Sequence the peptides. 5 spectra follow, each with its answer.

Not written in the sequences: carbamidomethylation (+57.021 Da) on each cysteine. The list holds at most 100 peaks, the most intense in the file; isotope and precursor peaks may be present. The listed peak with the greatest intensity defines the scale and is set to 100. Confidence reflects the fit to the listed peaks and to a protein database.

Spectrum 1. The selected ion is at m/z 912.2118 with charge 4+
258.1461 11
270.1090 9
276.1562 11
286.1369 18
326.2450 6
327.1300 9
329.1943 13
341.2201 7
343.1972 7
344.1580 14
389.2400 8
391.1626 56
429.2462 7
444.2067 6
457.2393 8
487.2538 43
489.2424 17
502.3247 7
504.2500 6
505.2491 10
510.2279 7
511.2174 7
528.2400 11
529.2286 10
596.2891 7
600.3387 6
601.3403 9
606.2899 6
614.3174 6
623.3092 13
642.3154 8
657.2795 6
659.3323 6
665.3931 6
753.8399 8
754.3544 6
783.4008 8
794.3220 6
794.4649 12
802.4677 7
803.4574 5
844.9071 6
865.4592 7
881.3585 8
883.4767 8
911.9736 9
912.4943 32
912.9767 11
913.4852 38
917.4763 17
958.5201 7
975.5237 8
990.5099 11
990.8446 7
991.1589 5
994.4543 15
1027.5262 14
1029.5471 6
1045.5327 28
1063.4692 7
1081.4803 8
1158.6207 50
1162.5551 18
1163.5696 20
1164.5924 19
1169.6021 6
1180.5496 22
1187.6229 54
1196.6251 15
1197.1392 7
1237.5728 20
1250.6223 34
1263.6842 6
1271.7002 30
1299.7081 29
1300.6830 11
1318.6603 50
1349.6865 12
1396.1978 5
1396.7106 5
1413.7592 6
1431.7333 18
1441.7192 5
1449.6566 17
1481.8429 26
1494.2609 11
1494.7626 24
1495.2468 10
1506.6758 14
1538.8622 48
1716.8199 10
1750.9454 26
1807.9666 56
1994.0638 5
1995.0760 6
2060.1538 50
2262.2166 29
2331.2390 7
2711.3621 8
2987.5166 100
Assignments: y2-H2O 258.1461, internal-GPD 270.1090, y2 276.1562, b3-H2O 286.1369, internal-GPDG 327.1300, internal-TNAG 344.1580, y3 389.2400, y4 502.3247, b6-H2O 528.2400, b6-NH3 529.2286, b7-NH3 642.3154, internal-PVESDE 657.2795, b7 659.3323, y5 665.3931, y7 917.4763, y8-H2O 1027.5262, y8 1045.5327, y9 1158.6207, y10 1271.7002, y25^2 1396.1978, y25^2+i 1396.7106, y12 1481.8429, y27^2 1494.2609, y27^2+i 1494.7626, y13 1538.8622, y15 1750.9454, y16 1807.9666, y18 1994.0638, y18+i 1995.0760, y21 2331.2390, b27-H2O 2711.3621, y27 2987.5166
Candidates, best first:
- TTTNAGIPVESDEHSLSVGPDGPLLLQDHYLIEK, probability 0.99
Elemental formula: C160H253N41O56
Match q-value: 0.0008
Species: Streptomyces rimosus
Measured neutral mass: 3644.818 Da

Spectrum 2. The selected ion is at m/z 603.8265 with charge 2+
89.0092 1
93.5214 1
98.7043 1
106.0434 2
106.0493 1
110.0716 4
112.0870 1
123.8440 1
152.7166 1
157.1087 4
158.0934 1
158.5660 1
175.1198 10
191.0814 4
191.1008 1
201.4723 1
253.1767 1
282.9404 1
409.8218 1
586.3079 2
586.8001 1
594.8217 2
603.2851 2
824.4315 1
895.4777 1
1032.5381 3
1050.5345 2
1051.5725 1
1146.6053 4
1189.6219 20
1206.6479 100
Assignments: Imm-H 110.0716, Imm-R-NH3 112.0870, y1-H2O 157.1087, y1-NH3 158.0934, y1 175.1198, precursor-H2O^2 594.8217, b9 895.4777, b10 1032.5381, precursor 1206.6479
Candidates, best first:
- RPNGQTAVAHR, probability 0.90
Elemental formula: C49H83N21O15
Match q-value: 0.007
Species: Streptomyces rimosus
Measured neutral mass: 1205.638 Da

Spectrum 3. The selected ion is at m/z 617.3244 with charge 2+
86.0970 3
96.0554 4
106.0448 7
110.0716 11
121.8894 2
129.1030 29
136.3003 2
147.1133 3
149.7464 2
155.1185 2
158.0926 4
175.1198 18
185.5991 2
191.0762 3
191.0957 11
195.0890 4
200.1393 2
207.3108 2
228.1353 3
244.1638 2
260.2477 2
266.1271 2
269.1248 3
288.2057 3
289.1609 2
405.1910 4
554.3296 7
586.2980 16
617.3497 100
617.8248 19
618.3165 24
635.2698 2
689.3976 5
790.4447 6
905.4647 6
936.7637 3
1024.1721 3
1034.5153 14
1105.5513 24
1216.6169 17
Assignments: y1-NH3 158.0926, y1 175.1198, b2 200.1393, y2 289.1609, y6 689.3976, y7 790.4447, y8 905.4647, y9 1034.5153, y10 1105.5513
Candidates, best first:
- KAEDTTTVVNR, probability 0.99
Elemental formula: C50H88N16O20
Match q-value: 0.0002
Species: Streptomyces rimosus
Measured neutral mass: 1232.634 Da

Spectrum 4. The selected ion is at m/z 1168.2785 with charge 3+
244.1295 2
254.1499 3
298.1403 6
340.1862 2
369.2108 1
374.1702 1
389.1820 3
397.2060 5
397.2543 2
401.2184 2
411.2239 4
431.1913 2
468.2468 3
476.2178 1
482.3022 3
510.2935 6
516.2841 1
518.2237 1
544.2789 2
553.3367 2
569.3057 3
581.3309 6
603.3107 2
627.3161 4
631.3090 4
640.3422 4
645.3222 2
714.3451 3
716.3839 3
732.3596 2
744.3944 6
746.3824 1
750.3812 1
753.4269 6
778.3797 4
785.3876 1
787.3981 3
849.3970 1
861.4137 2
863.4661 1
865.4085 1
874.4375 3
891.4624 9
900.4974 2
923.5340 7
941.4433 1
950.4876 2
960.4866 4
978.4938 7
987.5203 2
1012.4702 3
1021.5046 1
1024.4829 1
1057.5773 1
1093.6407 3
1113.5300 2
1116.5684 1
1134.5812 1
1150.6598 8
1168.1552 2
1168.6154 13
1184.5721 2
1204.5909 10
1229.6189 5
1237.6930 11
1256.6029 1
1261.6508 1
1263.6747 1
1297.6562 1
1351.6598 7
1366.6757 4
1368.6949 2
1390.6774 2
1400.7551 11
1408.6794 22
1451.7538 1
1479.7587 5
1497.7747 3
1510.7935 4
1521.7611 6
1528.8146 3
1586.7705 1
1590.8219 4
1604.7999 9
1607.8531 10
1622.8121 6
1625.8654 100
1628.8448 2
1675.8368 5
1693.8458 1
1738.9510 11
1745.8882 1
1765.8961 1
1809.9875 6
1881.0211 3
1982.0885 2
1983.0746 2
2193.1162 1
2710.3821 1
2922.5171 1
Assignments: internal-TAA 244.1295, internal-PEA 298.1403, b3 340.1862, internal-PEF 374.1702, internal-PQY 389.1820, internal-PEAV 397.2060, y3 397.2543, b4 411.2239, internal-PEFG 431.1913, internal-PEAVA 468.2468, internal-PQYS 476.2178, b5 510.2935, internal-PEFGI 544.2789, a6 553.3367, y5 569.3057, b6 581.3309, internal-PEAVAY 631.3090, y6 640.3422, internal-PEFGIT 645.3222, b7 744.3944, y7 753.4269, a8 863.4661, b8 891.4624, y9 923.5340, b9-H2O 960.4866, b9 978.4938, y11 1093.6407, y12 1150.6598, b11 1204.5909, y13 1237.6930, b12 1351.6598, b13-H2O 1390.6774, y14 1400.7551, b13 1408.6794, y15-H2O 1510.7935, b14 1521.7611, y15 1528.8146, b15-H2O 1604.7999, y16-H2O 1607.8531, b15 1622.8121, y16 1625.8654, b16-H2O 1675.8368, b16 1693.8458, y17 1738.9510, y18 1809.9875, y19 1881.0211, y20 1982.0885, y28 2922.5171
Candidates, best first:
- LPEAVAYFSPEFGITAALPQYSGGLGILAGDHLK, probability 0.95
Elemental formula: C164H248N38O47
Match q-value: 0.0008
Species: Streptomyces rimosus
Measured neutral mass: 3501.814 Da

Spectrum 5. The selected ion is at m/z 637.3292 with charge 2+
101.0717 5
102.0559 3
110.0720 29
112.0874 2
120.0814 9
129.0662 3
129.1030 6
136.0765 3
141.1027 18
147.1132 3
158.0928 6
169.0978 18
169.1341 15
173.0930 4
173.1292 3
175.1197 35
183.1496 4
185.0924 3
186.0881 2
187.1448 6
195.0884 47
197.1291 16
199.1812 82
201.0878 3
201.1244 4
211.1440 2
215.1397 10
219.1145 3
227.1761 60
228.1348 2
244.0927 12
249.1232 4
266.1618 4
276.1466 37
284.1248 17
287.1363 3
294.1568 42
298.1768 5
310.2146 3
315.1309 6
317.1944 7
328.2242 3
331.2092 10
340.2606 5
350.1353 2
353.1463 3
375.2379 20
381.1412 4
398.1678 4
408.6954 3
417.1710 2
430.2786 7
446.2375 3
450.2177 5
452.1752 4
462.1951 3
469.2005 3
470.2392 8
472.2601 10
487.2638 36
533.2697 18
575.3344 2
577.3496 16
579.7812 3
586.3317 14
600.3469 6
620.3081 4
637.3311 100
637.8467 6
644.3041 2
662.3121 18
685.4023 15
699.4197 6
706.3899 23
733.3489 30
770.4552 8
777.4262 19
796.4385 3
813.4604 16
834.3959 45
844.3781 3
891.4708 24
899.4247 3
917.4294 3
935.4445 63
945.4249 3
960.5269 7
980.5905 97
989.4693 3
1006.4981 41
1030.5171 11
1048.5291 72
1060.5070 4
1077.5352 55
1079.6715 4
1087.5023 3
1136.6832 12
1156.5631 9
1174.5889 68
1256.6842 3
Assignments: Imm-E 102.0559, Imm-R-NH3 112.0874, Imm-F 120.0814, y1-NH3 158.0928, a2 169.1341, y1 175.1197, b2 197.1291, internal-PAD 284.1248, internal-NAE 315.1309, y3 331.2092, internal-PADN 398.1678, y4 430.2786, y8^2 446.2375, y5 577.3496, precursor^2 637.3311, y6 706.3899, y7 777.4262, b8 844.3781, y8 891.4708, y9-NH3 989.4693, y9 1006.4981, y10-NH3 1060.5070, y10 1077.5352, y11 1174.5889
Candidates, best first:
- VPADNAEFVGVR, probability 0.99
Elemental formula: C56H88N16O18
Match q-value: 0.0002
Species: Streptomyces rimosus
Measured neutral mass: 1272.644 Da

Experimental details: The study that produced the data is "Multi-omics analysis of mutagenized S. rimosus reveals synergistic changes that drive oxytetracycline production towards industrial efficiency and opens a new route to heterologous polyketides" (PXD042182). Sample from Streptomyces rimosus subsp. rimosus. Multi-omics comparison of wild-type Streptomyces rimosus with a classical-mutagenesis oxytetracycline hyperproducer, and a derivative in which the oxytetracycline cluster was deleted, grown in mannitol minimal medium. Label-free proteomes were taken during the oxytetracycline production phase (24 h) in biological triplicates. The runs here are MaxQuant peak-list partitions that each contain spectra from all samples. Protease used: trypsin. The spectra were recorded on Q Exactive HF. The peak lists were processed by MaxQuant, which moves fragments of known charge to their 1+ m/z.